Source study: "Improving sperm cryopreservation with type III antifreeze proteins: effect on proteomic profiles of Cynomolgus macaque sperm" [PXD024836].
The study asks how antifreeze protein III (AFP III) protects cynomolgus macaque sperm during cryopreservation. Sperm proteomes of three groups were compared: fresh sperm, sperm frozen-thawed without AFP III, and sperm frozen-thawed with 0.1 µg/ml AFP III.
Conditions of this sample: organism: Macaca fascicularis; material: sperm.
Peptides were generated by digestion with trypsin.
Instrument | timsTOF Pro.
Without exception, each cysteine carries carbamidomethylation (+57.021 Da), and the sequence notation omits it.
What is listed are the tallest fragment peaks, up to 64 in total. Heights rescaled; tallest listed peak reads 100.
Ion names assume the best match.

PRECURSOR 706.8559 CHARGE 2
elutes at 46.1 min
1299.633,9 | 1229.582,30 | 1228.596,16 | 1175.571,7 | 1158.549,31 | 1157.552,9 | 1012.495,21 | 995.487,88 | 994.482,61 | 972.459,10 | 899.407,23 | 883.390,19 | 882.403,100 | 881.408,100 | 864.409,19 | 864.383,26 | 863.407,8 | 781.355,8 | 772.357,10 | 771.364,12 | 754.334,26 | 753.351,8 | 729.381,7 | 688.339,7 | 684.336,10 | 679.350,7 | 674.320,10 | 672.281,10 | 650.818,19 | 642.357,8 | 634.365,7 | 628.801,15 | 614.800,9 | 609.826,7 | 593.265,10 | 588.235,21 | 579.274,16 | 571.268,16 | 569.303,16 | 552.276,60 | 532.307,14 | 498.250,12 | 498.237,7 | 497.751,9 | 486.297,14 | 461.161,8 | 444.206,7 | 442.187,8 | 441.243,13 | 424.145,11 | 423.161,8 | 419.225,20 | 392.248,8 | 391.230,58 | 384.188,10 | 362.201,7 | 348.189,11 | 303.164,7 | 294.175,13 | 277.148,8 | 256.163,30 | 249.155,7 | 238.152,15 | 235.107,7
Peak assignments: b3-H2O (238.152), b3 (256.163), y2-NH3 (277.148), y2 (294.175), internal AYI (348.189), a4 (391.230), b4 (419.225), y3 (441.243), y8++ (497.751), b5 (532.307), y4-NH3 (552.276), y4 (569.303), y9++ (579.274), y10++ (614.800), b6-H2O (642.357), y5 (684.336), b7 (729.381), y6 (753.351), y7-H2O (863.407), y7-NH3 (864.383), y7 (881.408), b9 (972.459), y8 (994.482), y9 (1157.552), y10 (1228.596), y11 (1299.633)
Suggested sequence: IAAYIQS[Dehydrated]DQFFK 0.30